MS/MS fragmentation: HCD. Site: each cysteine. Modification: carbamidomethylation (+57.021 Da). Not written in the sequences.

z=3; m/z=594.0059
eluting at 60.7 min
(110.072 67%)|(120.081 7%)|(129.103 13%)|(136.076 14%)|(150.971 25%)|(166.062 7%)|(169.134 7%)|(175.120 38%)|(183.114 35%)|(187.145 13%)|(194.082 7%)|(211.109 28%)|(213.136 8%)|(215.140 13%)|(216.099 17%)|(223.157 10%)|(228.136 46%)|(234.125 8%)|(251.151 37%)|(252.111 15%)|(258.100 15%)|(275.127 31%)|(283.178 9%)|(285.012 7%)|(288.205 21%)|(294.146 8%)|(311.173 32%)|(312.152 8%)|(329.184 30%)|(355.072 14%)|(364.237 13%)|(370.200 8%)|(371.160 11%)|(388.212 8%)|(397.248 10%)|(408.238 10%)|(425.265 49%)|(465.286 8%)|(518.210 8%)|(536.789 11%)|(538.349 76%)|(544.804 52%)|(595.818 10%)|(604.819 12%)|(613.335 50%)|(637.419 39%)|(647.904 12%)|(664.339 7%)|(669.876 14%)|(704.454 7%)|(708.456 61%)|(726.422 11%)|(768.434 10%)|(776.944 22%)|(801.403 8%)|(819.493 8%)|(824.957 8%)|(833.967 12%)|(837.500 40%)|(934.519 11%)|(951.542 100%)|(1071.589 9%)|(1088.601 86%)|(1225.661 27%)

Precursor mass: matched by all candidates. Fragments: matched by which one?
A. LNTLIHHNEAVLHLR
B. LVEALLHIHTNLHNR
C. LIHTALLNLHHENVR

LNTLIHHNEAVLHLR, listed as A. The b and y ion matches total 20 for A, 2 for B and 4 for C.

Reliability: 0.99
Explained peaks: imm(H) 110.07, y1 175.12, internal TL-CO 187.15, b2-NH3 211.11, y3^2 213.14, internal TL 215.14, internal NT 216.10, internal IH-CO 223.16, b2 228.14, internal IH 251.15, internal HN 252.11, internal HH 275.13, y2 288.21, b3-H2O 311.17, b3 329.18, internal LIH 364.24, internal IHH 388.21, y3-NH3 408.24, y3 425.27, internal TLIH 465.29, internal HHNE 518.21, b9^2 536.79, y4 538.35, y9^2 544.80, y10-NH3^2 604.82, y10^2 613.34, y5 637.42, y11^2 669.88, y6 708.46, y12^2 726.42, y13-NH3^2 768.43, y13^2 776.94, y7-H2O 819.49, y14-H2O^2 824.96, y14^2 833.97, y7 837.50, y8-NH3 934.52, y8 951.54, y9 1088.60, y10 1225.66